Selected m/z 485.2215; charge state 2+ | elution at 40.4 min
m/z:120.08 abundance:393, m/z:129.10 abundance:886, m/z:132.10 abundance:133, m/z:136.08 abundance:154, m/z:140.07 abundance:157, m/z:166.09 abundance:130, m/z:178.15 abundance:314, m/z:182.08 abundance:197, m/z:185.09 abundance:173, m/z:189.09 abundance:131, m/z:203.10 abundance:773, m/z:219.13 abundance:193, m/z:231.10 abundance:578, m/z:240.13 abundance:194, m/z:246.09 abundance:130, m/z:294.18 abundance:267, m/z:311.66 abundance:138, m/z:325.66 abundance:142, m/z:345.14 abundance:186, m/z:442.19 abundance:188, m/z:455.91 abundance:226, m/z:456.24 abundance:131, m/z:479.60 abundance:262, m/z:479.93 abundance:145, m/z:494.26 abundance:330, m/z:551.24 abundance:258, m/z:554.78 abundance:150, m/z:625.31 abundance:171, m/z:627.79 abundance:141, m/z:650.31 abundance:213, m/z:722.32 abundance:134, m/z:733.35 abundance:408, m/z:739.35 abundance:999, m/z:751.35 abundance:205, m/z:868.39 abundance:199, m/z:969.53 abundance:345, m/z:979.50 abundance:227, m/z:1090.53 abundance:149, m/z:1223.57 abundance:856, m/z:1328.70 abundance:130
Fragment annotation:
739.35,y6+
203.10,a2+
231.10,b2+
120.08,F immonium
494.26,y4+
294.18,y2+
868.39,y7+
345.14,b3+
625.31,y5+
722.32,y6-NH3+
166.09,y1+
Assignment: TENMAEKF
Estimated probability: 99%
Modified residues: none; Monoisotopic mass: 968.4273 Da; Precursor error: +1.1 ppm; Explained intensity: 37%; Bond coverage: 6 of 7; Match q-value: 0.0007; Taxon: Homo sapiens; Neutral mass: 968.428 Da; Stretches of unproven order: A5-E6

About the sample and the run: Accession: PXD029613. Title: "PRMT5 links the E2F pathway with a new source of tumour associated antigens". Biological source: Homo sapiens. No digest: the peptides were measured without adding a protease. The spectra were recorded on Orbitrap Fusion Lumos.